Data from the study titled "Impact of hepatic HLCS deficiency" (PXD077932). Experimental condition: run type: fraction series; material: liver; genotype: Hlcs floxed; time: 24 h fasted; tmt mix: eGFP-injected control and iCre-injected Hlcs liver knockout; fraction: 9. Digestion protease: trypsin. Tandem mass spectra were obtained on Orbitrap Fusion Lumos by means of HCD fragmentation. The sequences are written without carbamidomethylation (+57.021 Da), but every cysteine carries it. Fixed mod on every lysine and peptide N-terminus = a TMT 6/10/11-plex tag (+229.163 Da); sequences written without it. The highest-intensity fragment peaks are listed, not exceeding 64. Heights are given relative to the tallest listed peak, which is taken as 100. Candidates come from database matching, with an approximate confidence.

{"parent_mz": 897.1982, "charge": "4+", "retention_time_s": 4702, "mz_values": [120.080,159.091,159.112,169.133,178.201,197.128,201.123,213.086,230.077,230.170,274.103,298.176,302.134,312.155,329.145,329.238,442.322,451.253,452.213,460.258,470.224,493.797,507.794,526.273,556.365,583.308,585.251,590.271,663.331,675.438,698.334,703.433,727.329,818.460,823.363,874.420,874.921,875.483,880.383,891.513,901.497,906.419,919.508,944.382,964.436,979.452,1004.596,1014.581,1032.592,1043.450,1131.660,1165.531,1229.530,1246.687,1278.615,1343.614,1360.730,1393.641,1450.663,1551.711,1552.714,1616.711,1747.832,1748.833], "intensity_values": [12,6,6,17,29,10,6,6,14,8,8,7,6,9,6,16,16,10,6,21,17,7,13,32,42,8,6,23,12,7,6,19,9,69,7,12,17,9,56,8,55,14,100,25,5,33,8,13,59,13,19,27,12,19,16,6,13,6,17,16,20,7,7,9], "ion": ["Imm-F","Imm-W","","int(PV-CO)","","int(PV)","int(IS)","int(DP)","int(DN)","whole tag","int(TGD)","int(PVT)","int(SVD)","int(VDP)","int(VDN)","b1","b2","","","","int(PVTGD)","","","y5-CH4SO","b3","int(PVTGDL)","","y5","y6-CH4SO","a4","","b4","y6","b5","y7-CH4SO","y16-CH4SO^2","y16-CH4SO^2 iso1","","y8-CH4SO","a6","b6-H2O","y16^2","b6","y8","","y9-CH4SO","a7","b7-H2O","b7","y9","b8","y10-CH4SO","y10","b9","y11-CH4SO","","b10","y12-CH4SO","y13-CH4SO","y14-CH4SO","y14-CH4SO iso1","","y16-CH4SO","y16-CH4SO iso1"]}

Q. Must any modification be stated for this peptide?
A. Yes, the peptide carries oxidation on M29.

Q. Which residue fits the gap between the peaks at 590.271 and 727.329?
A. For a gap of 137.058, the match is histidine (H), with residue mass 137.059.

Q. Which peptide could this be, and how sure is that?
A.
1. VLNFDTLVDNISVDPVTGDLWVGCHPNGM[Oxidation]R (99%)

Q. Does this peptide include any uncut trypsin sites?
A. No missed cleavages.

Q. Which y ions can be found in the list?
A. y5, y6, y8, y9, y10 and y16.

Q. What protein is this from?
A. Serum paraoxonase/arylesterase 1 (Pon1, P52430), residues 261 to 290.

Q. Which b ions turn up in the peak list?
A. b1, b2, b3, b4, b5, b6, b7, b8, b9 and b10.